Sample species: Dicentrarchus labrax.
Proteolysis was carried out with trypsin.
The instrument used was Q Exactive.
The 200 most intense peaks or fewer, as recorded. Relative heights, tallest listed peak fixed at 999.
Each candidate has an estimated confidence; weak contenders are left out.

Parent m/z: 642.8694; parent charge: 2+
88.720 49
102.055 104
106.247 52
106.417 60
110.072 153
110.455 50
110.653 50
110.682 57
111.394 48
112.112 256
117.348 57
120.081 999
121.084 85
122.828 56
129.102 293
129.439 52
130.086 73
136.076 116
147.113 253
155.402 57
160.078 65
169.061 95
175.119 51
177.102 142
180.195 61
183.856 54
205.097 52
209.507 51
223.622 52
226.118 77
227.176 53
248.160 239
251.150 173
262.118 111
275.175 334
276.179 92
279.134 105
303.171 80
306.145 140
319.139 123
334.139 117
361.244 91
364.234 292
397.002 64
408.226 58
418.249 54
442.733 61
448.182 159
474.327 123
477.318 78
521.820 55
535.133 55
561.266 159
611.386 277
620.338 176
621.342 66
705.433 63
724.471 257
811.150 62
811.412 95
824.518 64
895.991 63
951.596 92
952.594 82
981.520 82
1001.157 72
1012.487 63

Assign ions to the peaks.
147.113: y1+ +K
248.160: y2+ +T
361.244: y3+ +I
474.327: y4+ +L
611.386: y5+ +H
724.471: y6+ +L
951.596: y8+ +NL
334.139: b3+ +[Acetyl]-SGF
448.182: b4+ +N
561.266: b5+ +L
811.412: b7+ +LH
129.102: y1-H2O+
130.086: y1-NH3+
169.061: b2-H2O+
102.055: a1+
306.145: a3+
177.102: internal GF-CO
205.097: internal GF
227.176: internal LL
251.150: internal LH
262.118: internal FN
319.139: internal GFN
364.234: internal LLH
477.318: internal LLHL
110.072: Imm-H
120.081: Imm-F
121.084: Imm-F 13C
952.594: y8+ 13C

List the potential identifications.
{"[Acetyl]-SGFNLLHLITK": 0.99}

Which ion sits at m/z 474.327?
Ion y4+ is the peak at m/z 474.327: the last 4 residues (LITK), charge 1+.

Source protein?
Peptide-methionine (R)-S-oxide reductase (msrb3, A0A8P4G9N3), residues 61 to 71.